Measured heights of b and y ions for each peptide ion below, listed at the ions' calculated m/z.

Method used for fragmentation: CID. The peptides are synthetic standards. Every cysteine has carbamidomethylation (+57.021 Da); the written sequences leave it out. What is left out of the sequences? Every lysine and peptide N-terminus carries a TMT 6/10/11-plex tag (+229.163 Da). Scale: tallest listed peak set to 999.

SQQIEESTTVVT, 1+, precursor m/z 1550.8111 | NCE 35
573.319 60 b3
686.403 80 b4
815.446 130 b5
944.489 230 b6
1031.521 150 b7
1132.568 150 b8
1233.616 250 b9
1234.616 10 y11
1332.684 440 b10
1431.753 999 b11

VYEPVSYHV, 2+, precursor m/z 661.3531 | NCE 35
255.145 240 y2
302.658 10 y5^2
329.239 40 b1
415.706 20 y7^2
418.208 110 y3
492.302 30 b2
505.241 100 y4
602.814 999 b8^2
604.309 30 y5
621.345 300 b3
701.362 140 y6
718.397 20 b4
817.466 260 b5
904.498 250 b6
993.468 50 y8
1067.561 759 b7

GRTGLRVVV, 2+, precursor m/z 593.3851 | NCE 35
435.777 130 b6^2
443.293 30 b2
472.324 20 y4
485.311 80 b7^2
534.846 410 b8^2
544.340 999 b3
642.430 20 y6
743.477 40 y7

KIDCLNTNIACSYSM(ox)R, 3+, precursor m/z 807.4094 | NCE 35
408.273 999 b3^2
488.289 118 b4^2
544.831 59 b5^2
587.428 59 b1
601.852 235 b6^2
652.376 118 b7^2
659.282 118 y5
700.512 176 b2
709.397 940 b8^2
765.939 705 b9^2
815.539 59 b3
819.312 118 y6
881.473 118 b11^2
890.349 294 y7
924.989 59 b12^2
1003.434 59 y8
1117.476 59 y9
1605.682 59 y13

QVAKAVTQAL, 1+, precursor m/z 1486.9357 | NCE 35
457.297 30 b2
528.334 60 b3
885.592 639 b4
956.629 779 b5
959.609 110 y7
1030.646 130 y8
1055.698 949 b6
1129.714 150 y9
1156.745 380 b7
1284.804 999 b8
1355.841 929 b9

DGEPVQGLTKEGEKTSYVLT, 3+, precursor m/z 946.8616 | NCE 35
345.197 48 b1
402.219 12 b2
531.261 132 b3
727.382 36 b5
742.430 60 b10^2
806.951 120 b11^2
835.462 12 b12^2
855.441 60 b6
856.995 24 y11^2
899.983 96 b13^2
907.519 999 y12^2
912.462 24 b7
992.572 24 y14^2
1025.547 36 b8
1040.619 48 y7
1056.601 24 y15^2
1078.612 12 b14^2
1126.594 12 b9
1154.662 229 y17^2
1169.661 12 y8
1226.683 84 y9
1247.694 120 y19^2
1303.718 24 b18^2
1355.726 24 y10

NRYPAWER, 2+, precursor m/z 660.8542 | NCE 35
281.143 30 y4^2
304.162 40 y2
329.669 20 y5^2
344.213 100 b1
416.237 50 b5^2
489.251 80 y7^2
490.241 70 y3
500.314 250 b2
509.277 110 b6^2
573.798 599 b7^2
663.378 20 b3
760.430 20 b4
821.394 390 y6
831.467 90 b5
977.495 30 y7
1017.547 80 b6
1146.589 999 b7